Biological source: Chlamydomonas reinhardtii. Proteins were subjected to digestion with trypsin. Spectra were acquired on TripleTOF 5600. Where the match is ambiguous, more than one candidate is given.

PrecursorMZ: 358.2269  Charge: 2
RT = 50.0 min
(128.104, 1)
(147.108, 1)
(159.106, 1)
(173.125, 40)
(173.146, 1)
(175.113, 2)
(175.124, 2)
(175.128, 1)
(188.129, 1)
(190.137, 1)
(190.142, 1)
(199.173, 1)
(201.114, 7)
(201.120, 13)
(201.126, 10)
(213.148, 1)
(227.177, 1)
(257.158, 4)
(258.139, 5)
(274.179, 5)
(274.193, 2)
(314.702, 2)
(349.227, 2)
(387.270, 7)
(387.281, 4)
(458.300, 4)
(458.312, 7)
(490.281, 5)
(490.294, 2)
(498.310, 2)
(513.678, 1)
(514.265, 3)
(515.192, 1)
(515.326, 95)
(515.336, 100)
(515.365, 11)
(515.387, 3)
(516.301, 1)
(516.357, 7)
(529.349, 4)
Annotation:
y2	274.193
y3	387.270
y4	458.312
y5	515.326
b2	201.126
y2-NH3	257.158
y5-NH3	498.310
p-H2O^2	349.227
Assignment: SLGAIVR
Match probability: 95%
Competing matches: none in contention
PTMs: none
Backbone bonds with an ion: 4 of 6
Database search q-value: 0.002
Source protein: NAD(P) transhydrogenase, mitochondrial (CHLRE_01g054500v5, A8JCP5)
Stretches of unproven order: S1-L2, V6-R7